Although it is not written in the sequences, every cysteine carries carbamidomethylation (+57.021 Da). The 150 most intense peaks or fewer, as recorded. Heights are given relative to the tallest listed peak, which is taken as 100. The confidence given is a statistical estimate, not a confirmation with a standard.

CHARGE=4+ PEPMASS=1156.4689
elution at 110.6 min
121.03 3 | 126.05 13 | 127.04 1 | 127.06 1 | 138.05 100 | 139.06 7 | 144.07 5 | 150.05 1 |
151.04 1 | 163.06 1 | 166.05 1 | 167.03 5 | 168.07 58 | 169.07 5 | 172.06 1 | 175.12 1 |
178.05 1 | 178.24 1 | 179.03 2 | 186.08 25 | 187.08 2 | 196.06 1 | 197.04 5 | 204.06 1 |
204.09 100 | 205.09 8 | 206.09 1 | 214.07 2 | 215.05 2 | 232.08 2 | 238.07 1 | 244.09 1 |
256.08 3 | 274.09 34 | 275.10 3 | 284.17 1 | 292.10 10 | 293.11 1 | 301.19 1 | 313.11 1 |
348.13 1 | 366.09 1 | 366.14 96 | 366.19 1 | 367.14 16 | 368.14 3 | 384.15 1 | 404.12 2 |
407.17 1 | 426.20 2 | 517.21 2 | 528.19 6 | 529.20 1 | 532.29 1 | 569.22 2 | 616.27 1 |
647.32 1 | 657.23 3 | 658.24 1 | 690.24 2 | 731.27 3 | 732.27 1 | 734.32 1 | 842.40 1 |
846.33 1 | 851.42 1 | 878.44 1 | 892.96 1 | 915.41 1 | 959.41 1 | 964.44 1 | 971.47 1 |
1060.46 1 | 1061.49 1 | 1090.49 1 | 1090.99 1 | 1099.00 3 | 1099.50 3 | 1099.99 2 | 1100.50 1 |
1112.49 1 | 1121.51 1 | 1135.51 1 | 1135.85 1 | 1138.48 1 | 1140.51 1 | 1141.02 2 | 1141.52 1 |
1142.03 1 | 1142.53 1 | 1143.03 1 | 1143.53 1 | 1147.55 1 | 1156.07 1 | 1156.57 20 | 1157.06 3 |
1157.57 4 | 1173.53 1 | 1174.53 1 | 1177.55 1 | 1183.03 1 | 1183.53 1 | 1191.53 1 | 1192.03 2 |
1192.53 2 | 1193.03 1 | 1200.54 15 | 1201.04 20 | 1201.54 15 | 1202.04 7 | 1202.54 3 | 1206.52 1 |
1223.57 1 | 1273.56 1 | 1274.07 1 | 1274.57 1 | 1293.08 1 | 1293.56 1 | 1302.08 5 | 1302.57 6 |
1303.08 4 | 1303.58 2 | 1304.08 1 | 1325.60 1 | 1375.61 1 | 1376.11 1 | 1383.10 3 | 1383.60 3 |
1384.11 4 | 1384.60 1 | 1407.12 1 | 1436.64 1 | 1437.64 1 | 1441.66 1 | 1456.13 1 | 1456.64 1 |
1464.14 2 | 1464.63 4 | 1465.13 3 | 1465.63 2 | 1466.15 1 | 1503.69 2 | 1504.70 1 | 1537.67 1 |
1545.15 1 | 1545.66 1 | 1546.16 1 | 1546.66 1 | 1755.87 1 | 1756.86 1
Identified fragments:
m/z 138.05: ox HexNAc fragment
m/z 139.06: ox HexNAc fragment 13C
m/z 144.07: ox HexNAc fragment
m/z 168.07: ox HexNAc-2H2O
m/z 169.07: ox HexNAc-2H2O 13C
m/z 186.08: ox HexNAc-H2O
m/z 187.08: ox HexNAc-H2O 13C
m/z 204.09: ox HexNAc
m/z 205.09: ox HexNAc 13C
m/z 206.09: ox HexNAc 13C2
m/z 274.09: ox NeuAc-H2O
m/z 275.10: ox NeuAc-H2O 13C
m/z 292.10: ox NeuAc
m/z 293.11: ox NeuAc 13C
m/z 366.14: ox HexHexNAc
m/z 367.14: ox HexHexNAc 13C
m/z 368.14: ox HexHexNAc 13C2
m/z 404.12: b3
m/z 517.21: b4
m/z 528.19: ox Hex2HexNAc
m/z 529.20: ox Hex2HexNAc 13C
m/z 616.27: b5
m/z 657.23: ox HexHexNAcNeuAc
m/z 658.24: ox HexHexNAcNeuAc 13C
m/z 959.41: b8
m/z 1099.00: Y0(2+)
m/z 1099.50: Y0(2+) 13C
m/z 1099.99: Y0(2+) 13C2
m/z 1100.50: Y0(2+) 13C3
m/z 1200.54: Y1(2+)
m/z 1201.04: Y1(2+) 13C
m/z 1201.54: Y1(2+) 13C2
m/z 1202.04: Y1(2+) 13C3
m/z 1273.56: Y1+Fuc(2+)
m/z 1274.07: Y1+Fuc(2+) 13C
m/z 1274.57: Y1+Fuc(2+) 13C2
m/z 1302.08: Y2(2+)
m/z 1302.57: Y2(2+) 13C
m/z 1303.08: Y2(2+) 13C2
m/z 1303.58: Y2(2+) 13C3
m/z 1383.10: Y3(2+)
m/z 1383.60: Y3(2+) 13C
m/z 1384.11: Y3(2+) 13C2
m/z 1384.60: Y3(2+) 13C3
m/z 1464.14: Y4(2+)
m/z 1464.63: Y4(2+) 13C
m/z 1465.13: Y4(2+) 13C2
m/z 1465.63: Y4(2+) 13C3
Ranked matches: {"DQCIVDDITYNVN(HexNAc5Hex6Fuc1NeuAc1)DTFHK picked at isotope +1": "90%"}
Formula: C187H293N31O101S | Monoisotopic mass: 4620.8465 Da | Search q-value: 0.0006 | From protein: Fibronectin (FN1, P02751) | Taxon: Homo sapiens | Observed mass: 4621.846 Da (M+1 peak) | Stretches of unproven order: D1-C3, D6-I8, T9-K18

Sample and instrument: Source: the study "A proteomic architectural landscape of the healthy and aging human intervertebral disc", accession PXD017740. Material from Homo sapiens was analysed. Sample details: material: intervertebral disc; extract: 4M guanidine hydrochloride extract, tryptic peptides; fraction: high pH reversed-phase fraction 2. Enzymatic digestion was performed using trypsin. Setup: Orbitrap Fusion Lumos, HCD.